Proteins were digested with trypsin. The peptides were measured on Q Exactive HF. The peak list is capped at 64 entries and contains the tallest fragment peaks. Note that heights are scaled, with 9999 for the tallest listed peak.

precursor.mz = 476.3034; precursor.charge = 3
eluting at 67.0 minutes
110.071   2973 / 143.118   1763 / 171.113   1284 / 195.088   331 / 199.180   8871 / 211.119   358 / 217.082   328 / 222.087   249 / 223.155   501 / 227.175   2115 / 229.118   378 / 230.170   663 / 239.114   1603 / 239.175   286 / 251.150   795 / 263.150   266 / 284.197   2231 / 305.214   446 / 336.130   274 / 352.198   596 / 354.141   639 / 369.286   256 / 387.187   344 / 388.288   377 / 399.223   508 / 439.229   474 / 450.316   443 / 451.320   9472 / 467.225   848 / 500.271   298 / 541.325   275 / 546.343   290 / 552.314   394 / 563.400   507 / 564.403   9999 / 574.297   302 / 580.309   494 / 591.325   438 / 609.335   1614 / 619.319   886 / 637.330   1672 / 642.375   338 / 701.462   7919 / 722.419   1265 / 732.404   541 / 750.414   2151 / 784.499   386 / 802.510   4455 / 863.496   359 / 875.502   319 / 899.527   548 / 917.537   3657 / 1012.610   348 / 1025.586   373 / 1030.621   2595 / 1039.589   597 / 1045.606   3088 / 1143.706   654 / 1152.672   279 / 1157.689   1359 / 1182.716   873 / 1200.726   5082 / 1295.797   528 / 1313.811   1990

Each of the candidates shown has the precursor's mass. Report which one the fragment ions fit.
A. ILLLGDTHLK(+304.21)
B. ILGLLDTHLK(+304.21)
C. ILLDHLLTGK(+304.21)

Candidate B.

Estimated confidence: firm, 99%
Peaks accounted for: imm H = 110.071; int LG-28 = 143.118; int LG = 171.113; a(2) = 199.180; int TH-28 = 211.119; int DT = 217.082; int HL-28 = 223.155; b(2) = 227.175; int LD = 229.118; int TH = 239.114; int HL = 251.150; b(3) = 284.197; intact tag = 305.214; int DTH-18 = 336.130; int THL = 352.198; int DTH = 354.141; int GLLD = 399.223; y(1) = 451.320; int LDTH = 467.225; y(2) = 564.403; y(3) = 701.462; y(4)-18 = 784.499; y(4) = 802.510; b(8) = 863.496; y(5)-18 = 899.527; y(5) = 917.537; y(6)-18 = 1012.610; y(6) = 1030.621; y(7) = 1143.706; y(8)-18 = 1182.716; y(8) = 1200.726; y(9)-18 = 1295.797; y(9) = 1313.811